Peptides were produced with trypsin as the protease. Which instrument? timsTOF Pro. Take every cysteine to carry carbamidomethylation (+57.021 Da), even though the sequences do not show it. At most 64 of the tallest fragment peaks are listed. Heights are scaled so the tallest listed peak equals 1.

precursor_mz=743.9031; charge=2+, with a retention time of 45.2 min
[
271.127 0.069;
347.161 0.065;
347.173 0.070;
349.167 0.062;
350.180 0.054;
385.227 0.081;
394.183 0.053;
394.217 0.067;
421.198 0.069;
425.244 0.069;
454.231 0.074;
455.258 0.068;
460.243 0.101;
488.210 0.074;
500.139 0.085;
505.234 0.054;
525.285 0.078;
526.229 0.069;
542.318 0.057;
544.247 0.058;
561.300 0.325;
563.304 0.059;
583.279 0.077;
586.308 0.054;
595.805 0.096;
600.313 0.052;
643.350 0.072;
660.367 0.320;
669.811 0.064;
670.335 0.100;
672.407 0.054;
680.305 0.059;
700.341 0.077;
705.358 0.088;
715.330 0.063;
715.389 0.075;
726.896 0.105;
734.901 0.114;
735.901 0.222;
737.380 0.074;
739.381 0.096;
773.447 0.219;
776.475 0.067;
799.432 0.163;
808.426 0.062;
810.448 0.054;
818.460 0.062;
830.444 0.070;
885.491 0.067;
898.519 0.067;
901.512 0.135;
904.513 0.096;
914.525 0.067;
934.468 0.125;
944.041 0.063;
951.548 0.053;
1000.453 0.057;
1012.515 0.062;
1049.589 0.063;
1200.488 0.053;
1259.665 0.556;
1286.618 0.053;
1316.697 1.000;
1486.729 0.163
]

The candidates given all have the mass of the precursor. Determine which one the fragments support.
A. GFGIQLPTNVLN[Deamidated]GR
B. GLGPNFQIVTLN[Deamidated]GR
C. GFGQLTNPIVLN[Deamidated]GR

It's B: GLGPNFQIVTLN[Deamidated]GR. b and y ions matched to peaks: 3 for A, 10 for B and 5 for C.

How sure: probable, 90%
Peak annotations:
mz,ion
347.173,y3
460.243,y4
561.300,y5
660.367,y6
773.447,y7
901.512,y8
1259.665,y11
1316.697,y12
715.389,y13(2+)
586.308,b6
643.350,y6-NH3
734.901,parent-H2O(2+)
600.313,internal-PNFQI